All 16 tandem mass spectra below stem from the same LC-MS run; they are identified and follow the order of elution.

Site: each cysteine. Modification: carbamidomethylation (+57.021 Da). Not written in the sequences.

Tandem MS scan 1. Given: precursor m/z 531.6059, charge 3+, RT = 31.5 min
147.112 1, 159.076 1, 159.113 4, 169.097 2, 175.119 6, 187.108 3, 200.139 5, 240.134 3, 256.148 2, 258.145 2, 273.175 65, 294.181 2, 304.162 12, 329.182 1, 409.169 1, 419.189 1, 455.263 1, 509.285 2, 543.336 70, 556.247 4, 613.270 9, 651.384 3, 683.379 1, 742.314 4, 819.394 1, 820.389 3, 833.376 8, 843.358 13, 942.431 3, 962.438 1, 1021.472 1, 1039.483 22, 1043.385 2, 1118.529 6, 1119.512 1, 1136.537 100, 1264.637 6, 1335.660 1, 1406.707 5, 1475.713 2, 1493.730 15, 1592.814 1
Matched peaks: 159.076 -> internal SA, 159.113 -> a2, 169.097 -> b2-H2O, 175.119 -> y1, 187.108 -> b2, 200.139 -> internal AK, 240.134 -> b3-H2O, 258.145 -> b3, 294.181 -> internal PPV, 304.162 -> y2, 329.182 -> b4, 419.189 -> y3, 556.247 -> y4, 613.270 -> y5, 651.384 -> b7, 742.314 -> y6, 843.358 -> y7, 942.431 -> y8, 1021.472 -> y9-H2O, 1039.483 -> y9, 1118.529 -> y10-H2O, 1119.512 -> y10-NH3, 1136.537 -> y10, 1264.637 -> y11, 1335.660 -> y12, 1406.707 -> y13, 1475.713 -> y14-H2O, 1493.730 -> y14, 1592.814 -> parent
Proposed sequence: VSAAKPPVTEGHDER 0.99

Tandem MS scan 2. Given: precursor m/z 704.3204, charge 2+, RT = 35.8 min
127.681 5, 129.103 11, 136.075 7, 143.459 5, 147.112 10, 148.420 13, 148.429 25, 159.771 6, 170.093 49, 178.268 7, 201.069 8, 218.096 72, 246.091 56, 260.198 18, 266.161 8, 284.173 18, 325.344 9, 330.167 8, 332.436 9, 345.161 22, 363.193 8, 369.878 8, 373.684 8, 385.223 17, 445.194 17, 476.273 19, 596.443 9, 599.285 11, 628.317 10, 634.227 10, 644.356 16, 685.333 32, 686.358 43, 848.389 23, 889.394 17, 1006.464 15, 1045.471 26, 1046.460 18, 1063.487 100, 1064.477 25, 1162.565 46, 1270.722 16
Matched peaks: 129.103 -> y1-H2O, 136.075 -> immonium Y, 147.112 -> y1, 218.096 -> a2, 246.091 -> b2, 266.161 -> y2-H2O, 284.173 -> y2, 345.161 -> b3, 385.223 -> y3, 628.317 -> y5, 685.333 -> y6, 848.389 -> y7, 1006.464 -> y9, 1045.471 -> y10-H2O, 1046.460 -> y10-NH3, 1063.487 -> y10, 1162.565 -> y11
Proposed sequence: NMVGGTYGQDTHK 0.99

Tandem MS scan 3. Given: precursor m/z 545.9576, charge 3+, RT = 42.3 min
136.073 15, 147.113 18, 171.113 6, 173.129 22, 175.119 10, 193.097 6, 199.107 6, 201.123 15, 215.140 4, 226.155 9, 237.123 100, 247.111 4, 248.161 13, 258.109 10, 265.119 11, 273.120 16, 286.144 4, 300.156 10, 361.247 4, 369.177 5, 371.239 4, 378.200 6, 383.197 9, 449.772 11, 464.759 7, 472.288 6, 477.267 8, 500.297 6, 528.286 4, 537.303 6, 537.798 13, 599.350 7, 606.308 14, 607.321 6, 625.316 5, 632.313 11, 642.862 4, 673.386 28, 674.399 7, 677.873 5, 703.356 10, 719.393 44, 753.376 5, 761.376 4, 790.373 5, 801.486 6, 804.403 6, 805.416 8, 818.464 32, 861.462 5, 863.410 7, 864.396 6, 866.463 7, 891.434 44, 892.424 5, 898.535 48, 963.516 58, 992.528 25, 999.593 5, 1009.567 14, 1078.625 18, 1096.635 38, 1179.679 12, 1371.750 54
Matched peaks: 136.073 -> immonium Y, 147.113 -> y1, 171.113 -> internal TP-CO, 199.107 -> internal TP, 215.140 -> internal TL, 237.123 -> a2, 247.111 -> b2-H2O, 248.161 -> y2, 265.119 -> b2, 300.156 -> internal TPT, 361.247 -> y3, 449.772 -> y8 2+, 500.297 -> y9 2+, 599.350 -> y11 2+, 642.862 -> y12 2+, 673.386 -> y6, 677.873 -> y13-NH3 2+, 801.486 -> y7, 898.535 -> y8, 999.593 -> y9, 1078.625 -> y10-H2O, 1096.635 -> y10, 1179.679 -> y11-H2O, 1371.750 -> y13
Proposed sequence: TYSSTPTPKPNTLTK 0.99
Likely co-fragmented peptide: KPLQFETTK (2+, m/z 546.31): 226.155 -> b2, 625.316 -> y5, 753.376 -> y6, 866.463 -> y7, 963.516 -> y8

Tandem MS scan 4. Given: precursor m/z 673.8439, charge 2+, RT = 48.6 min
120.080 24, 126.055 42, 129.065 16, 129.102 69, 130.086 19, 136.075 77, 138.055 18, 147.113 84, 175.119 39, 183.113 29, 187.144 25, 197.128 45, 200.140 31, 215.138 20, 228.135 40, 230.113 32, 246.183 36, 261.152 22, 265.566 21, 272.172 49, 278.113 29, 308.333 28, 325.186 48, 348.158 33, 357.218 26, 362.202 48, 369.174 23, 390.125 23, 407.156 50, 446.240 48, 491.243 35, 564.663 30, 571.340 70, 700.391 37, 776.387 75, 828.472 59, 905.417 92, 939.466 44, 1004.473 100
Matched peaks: 129.102 -> y1-H2O, 130.086 -> y1-NH3, 147.113 -> y1, 187.144 -> a2, 197.128 -> b2-H2O, 215.138 -> b2, 261.152 -> y2, 325.186 -> b3-H2O, 362.202 -> y3, 491.243 -> y4, 776.387 -> y7, 905.417 -> y8, 1004.473 -> y9
Proposed sequence: LTQVEGDLETNK 0.99

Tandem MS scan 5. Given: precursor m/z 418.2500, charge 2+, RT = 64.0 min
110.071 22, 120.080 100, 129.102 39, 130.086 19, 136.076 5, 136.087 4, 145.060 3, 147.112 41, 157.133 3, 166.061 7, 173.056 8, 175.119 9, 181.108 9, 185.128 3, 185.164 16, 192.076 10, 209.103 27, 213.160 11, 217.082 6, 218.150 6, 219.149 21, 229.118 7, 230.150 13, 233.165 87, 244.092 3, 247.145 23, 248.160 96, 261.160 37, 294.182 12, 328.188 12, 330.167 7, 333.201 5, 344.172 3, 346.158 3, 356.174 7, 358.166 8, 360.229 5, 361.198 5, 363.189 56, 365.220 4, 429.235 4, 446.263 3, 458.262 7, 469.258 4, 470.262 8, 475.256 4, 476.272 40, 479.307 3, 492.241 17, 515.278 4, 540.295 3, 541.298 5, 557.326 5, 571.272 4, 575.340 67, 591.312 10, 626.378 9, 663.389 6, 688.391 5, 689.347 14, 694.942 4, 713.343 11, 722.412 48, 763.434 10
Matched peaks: 120.080 -> immonium F, 129.102 -> y1-H2O, 130.086 -> y1-NH3, 147.112 -> y1, 185.164 -> internal VI-CO, 213.160 -> internal VI, 217.082 -> internal DT, 219.149 -> internal FV-CO, 229.118 -> internal ID, 230.150 -> y2-H2O, 233.165 -> a2, 247.145 -> internal FV, 248.160 -> y2, 261.160 -> b2, 328.188 -> internal VID, 330.167 -> internal IDT, 346.158 -> y3-NH3, 360.229 -> b3, 363.189 -> y3, 429.235 -> internal VIDT, 458.262 -> y4-H2O, 475.256 -> internal FVID, 476.272 -> y4, 557.326 -> y5-H2O, 575.340 -> y5, 722.412 -> y6
Proposed sequence: IFVIDTK 0.99
Likely co-fragmented peptide: AHFLAFK (2+, m/z 417.24): 209.103 -> b2, 294.182 -> y2, 356.174 -> b3, 365.220 -> y3, 469.258 -> b4, 540.295 -> b5

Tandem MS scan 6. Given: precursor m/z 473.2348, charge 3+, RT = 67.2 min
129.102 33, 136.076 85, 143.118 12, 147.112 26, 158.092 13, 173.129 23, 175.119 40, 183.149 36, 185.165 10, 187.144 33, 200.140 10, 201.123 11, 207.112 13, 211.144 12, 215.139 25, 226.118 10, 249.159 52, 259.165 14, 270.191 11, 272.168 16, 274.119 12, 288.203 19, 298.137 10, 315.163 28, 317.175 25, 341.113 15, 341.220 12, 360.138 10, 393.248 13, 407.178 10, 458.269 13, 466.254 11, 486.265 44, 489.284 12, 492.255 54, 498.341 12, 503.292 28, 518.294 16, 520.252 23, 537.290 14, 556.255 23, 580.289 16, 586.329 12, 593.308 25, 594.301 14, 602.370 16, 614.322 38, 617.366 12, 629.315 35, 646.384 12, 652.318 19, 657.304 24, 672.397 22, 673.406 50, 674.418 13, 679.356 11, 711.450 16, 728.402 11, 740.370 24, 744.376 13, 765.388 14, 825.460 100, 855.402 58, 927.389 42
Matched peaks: 158.092 -> y1-NH3, 175.119 -> y1, 270.191 -> b2, 458.269 -> a4, 486.265 -> b4, 492.255 -> y4-CH4SO, 556.255 -> y4, 586.329 -> a5, 614.322 -> b5, 657.304 -> y5, 740.370 -> y6-CH4SO, 744.376 -> b6-NH3
Proposed sequence: RISEQFTSM[Oxidation]FR 0.90

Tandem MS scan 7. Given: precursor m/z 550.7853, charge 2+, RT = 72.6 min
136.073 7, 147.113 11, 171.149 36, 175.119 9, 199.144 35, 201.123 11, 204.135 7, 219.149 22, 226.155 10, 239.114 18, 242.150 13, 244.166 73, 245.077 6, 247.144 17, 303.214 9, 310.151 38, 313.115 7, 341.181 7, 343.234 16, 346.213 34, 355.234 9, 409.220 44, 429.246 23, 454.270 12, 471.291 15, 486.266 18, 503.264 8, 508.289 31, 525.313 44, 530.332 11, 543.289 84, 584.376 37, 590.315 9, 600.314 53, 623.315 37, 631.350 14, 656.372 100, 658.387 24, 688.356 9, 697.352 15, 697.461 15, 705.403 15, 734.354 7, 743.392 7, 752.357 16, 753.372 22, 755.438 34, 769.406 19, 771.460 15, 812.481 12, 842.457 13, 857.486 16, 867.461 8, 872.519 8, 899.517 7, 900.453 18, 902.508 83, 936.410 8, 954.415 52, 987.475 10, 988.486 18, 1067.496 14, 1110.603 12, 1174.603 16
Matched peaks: 136.073 -> immonium Y, 147.113 -> y1, 201.123 -> b2, 590.315 -> y5, 753.372 -> y6, 900.453 -> y7, 987.475 -> y8
Proposed sequence: ISFYDINTK 0.90
Likely co-fragmented peptide: THAVVDESDLLQVPK (3+, m/z 550.96): 239.114 -> b2, 244.166 -> y2, 310.151 -> b3, 343.234 -> y3, 409.220 -> b4, 471.291 -> y4, 508.289 -> b5, 584.376 -> y5, 623.315 -> b6, 697.461 -> y6, 752.357 -> b7, 899.517 -> y8, 954.415 -> b9, 1067.496 -> b10

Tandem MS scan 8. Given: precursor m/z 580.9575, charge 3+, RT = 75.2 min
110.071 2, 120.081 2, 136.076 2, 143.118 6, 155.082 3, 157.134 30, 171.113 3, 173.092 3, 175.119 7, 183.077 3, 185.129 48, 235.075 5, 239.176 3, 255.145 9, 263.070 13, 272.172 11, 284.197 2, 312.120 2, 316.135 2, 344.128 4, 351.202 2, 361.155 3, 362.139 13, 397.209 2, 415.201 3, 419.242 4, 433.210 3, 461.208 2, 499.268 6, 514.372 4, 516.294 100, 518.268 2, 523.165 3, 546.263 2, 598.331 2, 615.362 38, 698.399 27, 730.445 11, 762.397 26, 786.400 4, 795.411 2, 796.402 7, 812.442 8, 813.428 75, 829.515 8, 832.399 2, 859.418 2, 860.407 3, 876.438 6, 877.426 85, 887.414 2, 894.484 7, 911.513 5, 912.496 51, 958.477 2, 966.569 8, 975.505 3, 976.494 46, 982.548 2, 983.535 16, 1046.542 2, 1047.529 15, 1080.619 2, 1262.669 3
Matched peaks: 110.071 -> immonium H, 173.092 -> a2, 175.119 -> y1, 183.077 -> b2-H2O, 312.120 -> b3-H2O, 514.372 -> y4, 730.445 -> y6, 829.515 -> y7, 966.569 -> y8, 1080.619 -> y9
Proposed sequence: EAEMEANHVTDLIIR 0.90

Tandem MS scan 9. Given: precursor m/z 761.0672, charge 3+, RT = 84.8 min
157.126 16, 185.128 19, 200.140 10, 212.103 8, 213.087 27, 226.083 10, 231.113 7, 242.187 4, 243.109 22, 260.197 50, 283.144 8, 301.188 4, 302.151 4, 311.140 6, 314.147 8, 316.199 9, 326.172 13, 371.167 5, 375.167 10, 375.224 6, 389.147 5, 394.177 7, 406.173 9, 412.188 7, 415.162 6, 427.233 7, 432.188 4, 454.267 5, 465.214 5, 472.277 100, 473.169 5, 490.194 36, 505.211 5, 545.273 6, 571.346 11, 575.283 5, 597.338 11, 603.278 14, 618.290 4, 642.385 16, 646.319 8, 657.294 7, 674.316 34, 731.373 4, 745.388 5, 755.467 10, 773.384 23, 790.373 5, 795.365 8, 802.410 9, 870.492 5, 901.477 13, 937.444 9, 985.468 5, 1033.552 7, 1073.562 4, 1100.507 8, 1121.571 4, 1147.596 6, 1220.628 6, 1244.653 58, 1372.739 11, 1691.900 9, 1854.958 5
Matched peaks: 185.128 -> b2, 200.140 -> internal AK, 212.103 -> internal PN, 213.087 -> internal PD, 242.187 -> y2-H2O, 243.109 -> internal NQ, 260.197 -> y2, 283.144 -> internal YF-CO, 301.188 -> internal TAK, 311.140 -> internal YF, 314.147 -> internal ANQ, 326.172 -> internal PDI, 375.167 -> internal PNY, 375.224 -> y3, 394.177 -> internal YFT-H2O, 406.173 -> internal NQY, 412.188 -> internal YFT, 427.233 -> b4, 454.267 -> y4-H2O, 472.277 -> y4, 490.194 -> internal PNYD, 571.346 -> y5, 603.278 -> internal PNYDI, 642.385 -> y6, 674.316 -> internal PNYDIA, 755.467 -> y7, 870.492 -> y8, 1033.552 -> y9, 1147.596 -> y10, 1244.653 -> y11, 1372.739 -> y12, 1691.900 -> y15, 1854.958 -> y16
Proposed sequence: LANQYFTAKPNYDIAVPDIK 0.99

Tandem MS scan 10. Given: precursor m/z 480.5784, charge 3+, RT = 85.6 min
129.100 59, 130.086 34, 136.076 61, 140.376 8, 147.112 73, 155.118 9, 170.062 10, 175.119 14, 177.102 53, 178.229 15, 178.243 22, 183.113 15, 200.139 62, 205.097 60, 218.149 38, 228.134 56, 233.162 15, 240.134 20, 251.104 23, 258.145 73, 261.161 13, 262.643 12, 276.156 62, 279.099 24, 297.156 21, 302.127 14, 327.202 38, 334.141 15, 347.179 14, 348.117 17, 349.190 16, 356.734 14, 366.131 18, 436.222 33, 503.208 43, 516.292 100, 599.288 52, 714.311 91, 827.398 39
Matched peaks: 130.086 -> y1-NH3, 136.076 -> immonium Y, 147.112 -> y1, 200.139 -> a2, 218.149 -> y2, 228.134 -> b2, 251.104 -> internal YS, 279.099 -> internal DY, 327.202 -> b3, 348.117 -> internal DYS-H2O, 349.190 -> y3, 366.131 -> internal DYS, 436.222 -> y4, 599.288 -> y5, 714.311 -> y6, 827.398 -> y7
Proposed sequence: NIVQSALDYSMAK 0.99

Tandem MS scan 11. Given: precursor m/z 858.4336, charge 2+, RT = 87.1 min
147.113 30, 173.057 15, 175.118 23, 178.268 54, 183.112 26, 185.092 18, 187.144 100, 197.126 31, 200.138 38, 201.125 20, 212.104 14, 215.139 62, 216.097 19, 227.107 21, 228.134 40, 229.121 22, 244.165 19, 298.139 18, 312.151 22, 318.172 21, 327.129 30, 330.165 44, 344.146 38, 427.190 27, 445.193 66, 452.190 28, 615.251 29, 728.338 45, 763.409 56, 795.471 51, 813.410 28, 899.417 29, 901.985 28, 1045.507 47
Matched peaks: 147.113 -> y1, 187.144 -> a2, 197.126 -> b2-H2O, 215.139 -> b2, 330.165 -> b3, 344.146 -> internal LDD, 445.193 -> b4, 1045.507 -> y10
Proposed sequence: TLDDLLAAGDHYIGNK 0.90

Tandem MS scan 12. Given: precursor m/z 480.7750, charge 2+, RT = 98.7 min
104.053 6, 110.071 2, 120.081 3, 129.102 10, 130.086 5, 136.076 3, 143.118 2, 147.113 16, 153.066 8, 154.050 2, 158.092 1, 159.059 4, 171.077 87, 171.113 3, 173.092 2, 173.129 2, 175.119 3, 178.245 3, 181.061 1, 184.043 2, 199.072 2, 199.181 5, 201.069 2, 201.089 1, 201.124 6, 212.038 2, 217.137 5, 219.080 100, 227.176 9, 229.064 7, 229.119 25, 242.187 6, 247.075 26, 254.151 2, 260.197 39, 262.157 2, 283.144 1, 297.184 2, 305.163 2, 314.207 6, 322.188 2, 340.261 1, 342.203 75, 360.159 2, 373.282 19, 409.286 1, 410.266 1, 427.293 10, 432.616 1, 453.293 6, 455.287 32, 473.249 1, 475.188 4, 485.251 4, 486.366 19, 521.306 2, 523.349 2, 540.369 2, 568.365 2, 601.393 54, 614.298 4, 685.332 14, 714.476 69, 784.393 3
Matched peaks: 104.053 -> immonium M, 129.102 -> y1-H2O, 130.086 -> y1-NH3, 147.113 -> y1, 199.181 -> internal II-CO, 201.124 -> internal ID-CO, 219.080 -> a2, 227.176 -> internal II, 229.064 -> b2-H2O, 229.119 -> internal ID, 242.187 -> y2-H2O, 247.075 -> b2, 260.197 -> y2, 340.261 -> internal IIL, 342.203 -> internal IDI, 360.159 -> b3, 373.282 -> y3, 455.287 -> internal IDII, 475.188 -> b4, 486.366 -> y4, 601.393 -> y5, 714.476 -> y6
Proposed sequence: DMIDIILK 0.99

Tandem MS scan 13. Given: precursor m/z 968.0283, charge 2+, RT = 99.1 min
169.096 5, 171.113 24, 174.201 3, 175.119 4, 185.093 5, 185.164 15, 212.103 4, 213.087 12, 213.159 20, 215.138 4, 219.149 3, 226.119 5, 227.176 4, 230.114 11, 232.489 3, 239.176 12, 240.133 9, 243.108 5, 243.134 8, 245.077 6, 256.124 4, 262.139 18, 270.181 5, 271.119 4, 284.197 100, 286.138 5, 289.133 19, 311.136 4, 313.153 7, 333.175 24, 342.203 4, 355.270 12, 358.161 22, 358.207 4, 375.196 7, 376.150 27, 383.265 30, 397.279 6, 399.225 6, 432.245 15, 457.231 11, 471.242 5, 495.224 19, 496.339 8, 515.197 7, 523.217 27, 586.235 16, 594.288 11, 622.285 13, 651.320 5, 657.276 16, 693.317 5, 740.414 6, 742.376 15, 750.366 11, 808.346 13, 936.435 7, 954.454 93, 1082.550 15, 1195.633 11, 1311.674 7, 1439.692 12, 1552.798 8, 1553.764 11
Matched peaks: 171.113 -> b2, 185.093 -> internal PD-CO, 185.164 -> internal IV-CO, 213.087 -> internal PD, 213.159 -> internal IV, 215.138 -> internal LE-CO, 227.176 -> internal II, 243.134 -> internal LE, 245.077 -> internal ED, 262.139 -> y2, 284.197 -> b3, 286.138 -> internal VAD, 311.136 -> internal YF, 333.175 -> y3, 342.203 -> internal VLE, 355.270 -> a4, 358.161 -> internal LED, 376.150 -> internal PDY, 383.265 -> b4, 432.245 -> y4, 457.231 -> internal VLED, 471.242 -> internal LEDL, 523.217 -> internal PDYF, 622.285 -> internal PDYFV, 740.414 -> b7, 742.376 -> y6, 954.454 -> y8, 1082.550 -> y9, 1195.633 -> y10, 1439.692 -> y12, 1552.798 -> y13
Proposed sequence: GIIVLEDLKPDYFVADK 0.99

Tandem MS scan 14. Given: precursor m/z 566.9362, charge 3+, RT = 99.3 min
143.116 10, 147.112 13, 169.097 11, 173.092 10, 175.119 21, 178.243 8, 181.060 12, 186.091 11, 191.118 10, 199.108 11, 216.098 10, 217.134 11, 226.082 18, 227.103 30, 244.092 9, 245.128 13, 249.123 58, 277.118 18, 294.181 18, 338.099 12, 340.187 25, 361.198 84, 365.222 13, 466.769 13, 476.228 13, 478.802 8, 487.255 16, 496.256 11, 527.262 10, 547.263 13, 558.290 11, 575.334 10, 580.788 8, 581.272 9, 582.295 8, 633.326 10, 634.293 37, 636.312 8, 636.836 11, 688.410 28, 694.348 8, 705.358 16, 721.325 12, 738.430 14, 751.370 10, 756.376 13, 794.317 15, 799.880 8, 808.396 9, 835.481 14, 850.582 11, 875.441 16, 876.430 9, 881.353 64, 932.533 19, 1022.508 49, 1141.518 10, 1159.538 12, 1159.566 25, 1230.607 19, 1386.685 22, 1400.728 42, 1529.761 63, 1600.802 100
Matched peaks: 175.119 -> y1, 191.118 -> a2, 340.187 -> internal PEI, 361.198 -> y2, 476.228 -> y3, 487.255 -> internal PEIF, 547.263 -> y4, 558.290 -> b5, 634.293 -> y5, 705.358 -> b6, 794.317 -> y6, 881.353 -> y7, 1141.518 -> y9
Proposed sequence: FAPEIFISCSADWR 0.99
Likely co-fragmented peptide: FENEENNGVAHFLEHMAFK (4+, m/z 566.51): 147.112 -> y1, 277.118 -> b2, 294.181 -> y2, 496.256 -> y4, 875.441 -> y7, 1022.508 -> y8, 1159.566 -> y9, 1230.607 -> y10

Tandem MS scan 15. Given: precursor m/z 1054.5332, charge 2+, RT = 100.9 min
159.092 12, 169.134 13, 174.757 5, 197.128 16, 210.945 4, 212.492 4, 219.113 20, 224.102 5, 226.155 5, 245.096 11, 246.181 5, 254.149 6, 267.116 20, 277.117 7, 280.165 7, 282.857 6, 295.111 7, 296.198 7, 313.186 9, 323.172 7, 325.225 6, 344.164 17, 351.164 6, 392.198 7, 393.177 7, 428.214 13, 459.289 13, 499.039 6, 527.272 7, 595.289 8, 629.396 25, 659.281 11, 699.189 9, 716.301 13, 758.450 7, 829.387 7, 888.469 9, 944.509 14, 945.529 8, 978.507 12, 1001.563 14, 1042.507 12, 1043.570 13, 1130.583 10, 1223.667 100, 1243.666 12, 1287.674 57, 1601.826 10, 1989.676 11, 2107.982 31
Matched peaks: 159.092 -> immonium W, 246.181 -> y2, 254.149 -> internal GPV, 267.116 -> a2, 295.111 -> b2, 296.198 -> internal PVV, 313.186 -> internal NVV, 344.164 -> internal VPM[Oxidation], 459.289 -> y4, 629.396 -> y6, 659.281 -> internal PM[Oxidation]VWE, 716.301 -> internal PM[Oxidation]VWEG, 758.450 -> y7, 944.509 -> y8, 1043.570 -> y9, 1223.667 -> y11-CH4SO, 1287.674 -> y11
Proposed sequence: YMSSGPVVPM[Oxidation]VWEGLNVVK 0.90

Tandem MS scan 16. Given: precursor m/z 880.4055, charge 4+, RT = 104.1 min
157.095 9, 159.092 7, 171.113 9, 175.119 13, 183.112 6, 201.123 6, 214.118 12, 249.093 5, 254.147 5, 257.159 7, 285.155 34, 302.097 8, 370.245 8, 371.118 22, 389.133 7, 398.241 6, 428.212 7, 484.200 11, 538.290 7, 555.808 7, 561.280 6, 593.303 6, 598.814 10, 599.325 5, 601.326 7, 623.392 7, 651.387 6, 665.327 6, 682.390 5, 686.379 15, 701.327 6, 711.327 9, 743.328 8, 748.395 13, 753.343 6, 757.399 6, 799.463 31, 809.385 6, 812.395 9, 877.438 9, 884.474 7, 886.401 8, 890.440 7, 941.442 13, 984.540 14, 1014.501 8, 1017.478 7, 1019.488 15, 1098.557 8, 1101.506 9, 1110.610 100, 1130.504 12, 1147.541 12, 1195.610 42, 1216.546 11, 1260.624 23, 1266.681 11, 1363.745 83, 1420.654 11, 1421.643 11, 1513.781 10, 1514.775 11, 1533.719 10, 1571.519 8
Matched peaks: 157.095 -> b2, 159.092 -> immonium W, 175.119 -> y1, 214.118 -> b3, 257.159 -> a4, 285.155 -> b4, 370.245 -> a5, 398.241 -> b5, 601.326 -> y5-CH4SO, 665.327 -> y5, 748.395 -> y6-CH4SO, 812.395 -> y6, 877.438 -> y7-CH4SO, 941.442 -> y7, 1014.501 -> y8-CH4SO, 1420.654 -> y12-CH4SO
Proposed sequence: GVGAIDPSKDWSANFTQM[Oxidation]LGFDSHEFTELM[Oxidation]R 0.90

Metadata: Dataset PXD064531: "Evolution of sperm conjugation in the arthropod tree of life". The sample: organism: Cuerna striata; material: spermatostyles (pooled from several males); extract: SDS-PAGE gel slice, in-gel tryptic digest; fraction: gel slice 3. Enzyme: trypsin. The mass spectrometer used for acquisition was Orbitrap Fusion Lumos.